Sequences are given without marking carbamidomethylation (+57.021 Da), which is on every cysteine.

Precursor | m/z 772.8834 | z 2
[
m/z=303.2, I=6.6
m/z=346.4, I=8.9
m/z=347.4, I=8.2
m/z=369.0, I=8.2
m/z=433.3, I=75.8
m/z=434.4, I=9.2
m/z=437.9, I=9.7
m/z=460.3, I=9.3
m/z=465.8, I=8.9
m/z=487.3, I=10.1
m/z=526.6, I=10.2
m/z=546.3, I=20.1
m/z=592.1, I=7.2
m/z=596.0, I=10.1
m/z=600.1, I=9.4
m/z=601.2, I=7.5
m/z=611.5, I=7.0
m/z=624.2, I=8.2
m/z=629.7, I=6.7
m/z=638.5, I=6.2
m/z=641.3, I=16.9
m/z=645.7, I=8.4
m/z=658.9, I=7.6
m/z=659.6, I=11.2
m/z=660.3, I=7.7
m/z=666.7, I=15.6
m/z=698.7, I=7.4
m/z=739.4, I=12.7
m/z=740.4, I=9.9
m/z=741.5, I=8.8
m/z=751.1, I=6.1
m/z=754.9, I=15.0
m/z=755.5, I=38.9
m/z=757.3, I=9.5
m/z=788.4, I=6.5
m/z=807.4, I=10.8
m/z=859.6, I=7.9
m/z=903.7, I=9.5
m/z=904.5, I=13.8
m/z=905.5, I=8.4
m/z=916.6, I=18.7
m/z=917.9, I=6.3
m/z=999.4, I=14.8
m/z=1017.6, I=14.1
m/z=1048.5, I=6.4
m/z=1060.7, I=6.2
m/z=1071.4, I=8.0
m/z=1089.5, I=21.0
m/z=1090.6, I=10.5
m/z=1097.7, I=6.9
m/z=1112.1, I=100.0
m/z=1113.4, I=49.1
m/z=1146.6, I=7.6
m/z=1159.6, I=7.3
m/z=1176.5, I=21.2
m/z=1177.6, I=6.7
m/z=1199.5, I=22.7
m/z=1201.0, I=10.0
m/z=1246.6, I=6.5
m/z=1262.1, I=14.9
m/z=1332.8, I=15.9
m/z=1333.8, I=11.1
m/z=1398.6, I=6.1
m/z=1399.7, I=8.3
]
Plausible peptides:
1) (-17.03)-QGTVSWDELISQAK - almost certain
Modifications: cyclisation to pyroglutamate on the N-terminus
Chemical formula: C68H105N17O24
Mass error: +0.3 ppm
Explained intensity: 31%
Bonds covered: 8 of 13
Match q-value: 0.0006
Neutral mass: 1543.752 Da
Peaks accounted for: 433.3 is y4; 1199.5 is b11; 1176.5 is y10; 1089.5 is y9; 546.3 is y5; 641.3 is y6-H2O; 999.4 is b9; 1090.6 is y9+i; 757.3 is b7; 434.4 is y4+i; 624.2 is b6-H2O; 369.0 is b4; 1159.6 is y10-NH3; 1177.6 is y10+i; 788.4 is y7; 638.5 is y11²⁺; 1398.6 is b13

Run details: Organism(s): Oryza sativa. Sample details: material: undifferentiated cultured cells; extract: tryptic digest. The protein sample was treated with trypsin for digestion. Instrument: LTQ Orbitrap. Expect fragment mass errors of up to 0.5 m/z.